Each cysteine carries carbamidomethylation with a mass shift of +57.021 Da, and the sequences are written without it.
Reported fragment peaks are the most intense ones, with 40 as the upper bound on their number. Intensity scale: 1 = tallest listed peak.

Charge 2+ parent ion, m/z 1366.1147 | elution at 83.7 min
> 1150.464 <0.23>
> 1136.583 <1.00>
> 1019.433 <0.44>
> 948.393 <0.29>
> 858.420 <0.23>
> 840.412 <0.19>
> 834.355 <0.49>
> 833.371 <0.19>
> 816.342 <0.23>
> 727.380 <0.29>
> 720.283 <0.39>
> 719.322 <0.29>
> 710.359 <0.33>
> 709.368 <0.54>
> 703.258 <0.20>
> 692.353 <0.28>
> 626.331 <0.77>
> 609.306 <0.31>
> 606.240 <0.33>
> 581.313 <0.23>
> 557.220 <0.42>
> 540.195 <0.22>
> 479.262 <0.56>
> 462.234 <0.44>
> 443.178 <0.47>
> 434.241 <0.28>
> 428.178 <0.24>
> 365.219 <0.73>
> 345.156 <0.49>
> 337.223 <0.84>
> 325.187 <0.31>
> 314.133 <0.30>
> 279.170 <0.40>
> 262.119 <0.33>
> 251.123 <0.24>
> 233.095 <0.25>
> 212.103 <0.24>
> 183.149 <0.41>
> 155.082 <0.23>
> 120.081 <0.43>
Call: NPTDEYLDAMMNEAPGPINFTMFL (0.90)
PTMs: none
Elemental formula: C121H179N27O39S3
Calculated monoisotopic mass: 2730.2016 Da
Precursor mass error: +4.9 ppm
Intensity explained: 58%
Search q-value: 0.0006
Protein: Myosin regulatory light chain 12A (MYL12A, P19105)
Position in protein: 63-86
Cleavage: one end was not made by the enzyme
Fragment assignments: 120.081 imm(F), 212.103 b2, 279.170 y2, 314.133 internal PTD, 325.187 internal PIN, 365.219 internal PGPI, 428.178 b4, 443.178 internal PTDE, 479.262 internal PGPIN, 540.195 b5-NH3, 557.220 b5, 606.240 internal PTDEY, 626.331 internal PGPINF, 703.258 b6-NH3, 719.322 internal PTDEYL, 720.283 b6, 816.342 b7-NH3, 833.371 b7, 948.393 b8, 1019.433 b9, 1136.583 y10, 1150.464 b10

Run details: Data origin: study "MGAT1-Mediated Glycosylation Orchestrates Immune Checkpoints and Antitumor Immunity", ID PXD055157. Sample origin: Homo sapiens. The sample: strain: MDA-MB-468; material: cell lysate; extract: anti-Flag immunopurification, on-bead digest. Protein digestion was performed with trypsin. Fragment spectra were generated by HCD and measured on Q Exactive Plus.